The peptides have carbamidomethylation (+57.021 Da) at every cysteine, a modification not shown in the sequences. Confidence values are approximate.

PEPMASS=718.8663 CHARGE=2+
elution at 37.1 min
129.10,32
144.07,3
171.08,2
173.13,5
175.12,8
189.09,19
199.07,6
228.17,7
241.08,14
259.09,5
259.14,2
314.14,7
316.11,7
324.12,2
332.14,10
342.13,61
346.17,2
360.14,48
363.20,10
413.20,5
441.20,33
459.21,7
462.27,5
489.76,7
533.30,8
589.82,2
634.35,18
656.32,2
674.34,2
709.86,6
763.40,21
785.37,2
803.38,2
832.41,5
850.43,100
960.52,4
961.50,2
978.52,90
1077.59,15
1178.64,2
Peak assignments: 175.12 y1 +R | 363.20 y3 +ST | 462.27 y4 +V | 533.30 y5 +A | 1077.59 y10 | 1178.64 y11 +T | 589.82 y11++ | 144.07 b1 +(ac)-T | 259.09 b2 +D | 360.14 b3 +T | 259.14 y2-NH3 | 346.17 y3-NH3 | 241.08 b2-H2O | 342.13 b3-H2O | 332.14 a3 | 709.86 precursor-H2O++
Candidate: (ac)-TDTLKSESAVSTR - 99%
Modified residues: acetylation on the N-terminus | Formula: C58H101N17O25 | Monoisotopic mass: 1435.7155 Da | Intensity explained: 34% | Observed mass: 1435.718 Da | Stretches of unproven order: L4-S8, S11-T12

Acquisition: The sample was taken from Microbacterium sp. Shotgun proteomics of the bacterium Microbacterium sp. Viu2A exposed to 10 µM uranyl nitrate versus an unexposed control. Cells were sampled 30 min, 4 h and 24 h after exposure, and proteins were identified against a database derived from the strain's complete genome. Sample conditions: strain: Viu2A. The digest was prepared with trypsin. Data acquired on Q Exactive HF.